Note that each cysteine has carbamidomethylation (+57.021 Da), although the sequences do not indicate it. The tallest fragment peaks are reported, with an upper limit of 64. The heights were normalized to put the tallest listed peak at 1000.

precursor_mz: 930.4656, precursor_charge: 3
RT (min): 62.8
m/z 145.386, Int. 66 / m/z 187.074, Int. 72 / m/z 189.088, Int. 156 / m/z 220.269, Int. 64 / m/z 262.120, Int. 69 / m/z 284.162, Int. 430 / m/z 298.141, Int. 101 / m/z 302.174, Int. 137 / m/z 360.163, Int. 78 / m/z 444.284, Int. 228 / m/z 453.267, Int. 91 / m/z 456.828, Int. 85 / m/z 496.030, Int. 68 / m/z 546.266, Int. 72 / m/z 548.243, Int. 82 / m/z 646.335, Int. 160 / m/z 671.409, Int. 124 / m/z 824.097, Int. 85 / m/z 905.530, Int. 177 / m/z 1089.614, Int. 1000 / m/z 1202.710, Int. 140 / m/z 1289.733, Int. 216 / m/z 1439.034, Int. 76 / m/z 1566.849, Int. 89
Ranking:
1. STLMDSLFNTNFESIPSPHNLPTVK: 90%
PTMs: none
Theoretical neutral mass: 2788.3742 Da
Precursor mass error: +0.3 ppm
Precursor neutral mass: 2788.375 Da
Peak labels: b2 = 189.088, int(FN) = 262.120, b3-18 = 284.162, b3 = 302.174, int(LMD) = 360.163, y4 = 444.284, y8^2+ = 453.267, b5 = 548.243, int(PSPHNL) = 646.335, y6 = 671.409, y8 = 905.530, y10 = 1089.614, y11 = 1202.710, y12 = 1289.733

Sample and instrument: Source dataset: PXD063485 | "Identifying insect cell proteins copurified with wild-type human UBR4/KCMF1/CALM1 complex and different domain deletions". Sampled organism(s): Trichoplusia ni. Conditions of this sample: strain: High Five cells; material: purified recombinant human UBR4/KCMF1/CALM1 complex with copurified insect proteins; extract: HisTrap affinity and size-exclusion purification. The proteins had been digested by trypsin. The fragmentation method was HCD, and the measurements were made on Orbitrap Exploris 480.